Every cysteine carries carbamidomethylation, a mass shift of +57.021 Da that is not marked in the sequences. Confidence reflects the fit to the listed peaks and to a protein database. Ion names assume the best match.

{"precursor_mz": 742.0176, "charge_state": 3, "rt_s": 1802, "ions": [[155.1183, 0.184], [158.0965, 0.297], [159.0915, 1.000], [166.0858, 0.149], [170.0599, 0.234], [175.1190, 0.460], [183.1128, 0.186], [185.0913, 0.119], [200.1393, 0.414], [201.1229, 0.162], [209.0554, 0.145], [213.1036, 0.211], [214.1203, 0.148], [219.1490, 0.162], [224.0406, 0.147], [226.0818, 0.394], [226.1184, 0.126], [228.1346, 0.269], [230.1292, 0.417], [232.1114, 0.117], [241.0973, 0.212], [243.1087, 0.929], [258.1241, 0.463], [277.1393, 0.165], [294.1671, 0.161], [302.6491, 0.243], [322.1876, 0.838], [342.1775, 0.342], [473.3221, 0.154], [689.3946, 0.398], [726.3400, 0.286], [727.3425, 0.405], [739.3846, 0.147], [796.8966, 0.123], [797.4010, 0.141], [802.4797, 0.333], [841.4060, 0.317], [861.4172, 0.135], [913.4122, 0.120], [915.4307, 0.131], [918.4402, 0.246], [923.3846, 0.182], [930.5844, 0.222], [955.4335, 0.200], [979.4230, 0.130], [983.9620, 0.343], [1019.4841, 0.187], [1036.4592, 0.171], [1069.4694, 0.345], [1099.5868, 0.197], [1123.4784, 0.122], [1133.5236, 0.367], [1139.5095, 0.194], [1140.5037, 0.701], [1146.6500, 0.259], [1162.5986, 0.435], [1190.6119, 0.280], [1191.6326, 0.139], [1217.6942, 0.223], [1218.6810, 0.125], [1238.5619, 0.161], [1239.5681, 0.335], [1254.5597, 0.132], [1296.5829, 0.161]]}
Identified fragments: 473.3221 (y4), 689.3946 (y6), 802.4797 (y7), 930.5844 (y8), 1146.6500 (y10), 1217.6942 (y11), 739.3846 (y13++), 796.8966 (y14++), 861.4172 (y15++), 918.4402 (y16++), 983.9620 (y17++), 1019.4841 (y18++), 258.1241 (b2), 200.1393 (y3-NH3++), 230.1292 (a2), 159.0915 (Imm-W), 797.4010 (y14++ isotope)
Sequence: WAMNEDEMATDKLSEGIRK
Certainty: 99%
Other possibilities: none
Modified residues: none
Monoisotopic mass: 2223.0300 Da
Mass error: +0.4 ppm
Matched intensity: 30%
Cleavages seen: 12 of 18
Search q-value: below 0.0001
Neutral mass: 2223.031 Da
Stretches of unproven order: E7-M8, T10-D11, S14-E15, G16-K19

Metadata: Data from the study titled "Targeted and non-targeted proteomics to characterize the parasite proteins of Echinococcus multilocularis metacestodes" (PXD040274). This one is from Echinococcus multilocularis. Sample conditions: material: metacestode vesicle tissue; method: nanoLC C18, Q Exactive, data-dependent label-free. Cleaved with trypsin. Fragmentation was carried out by HCD.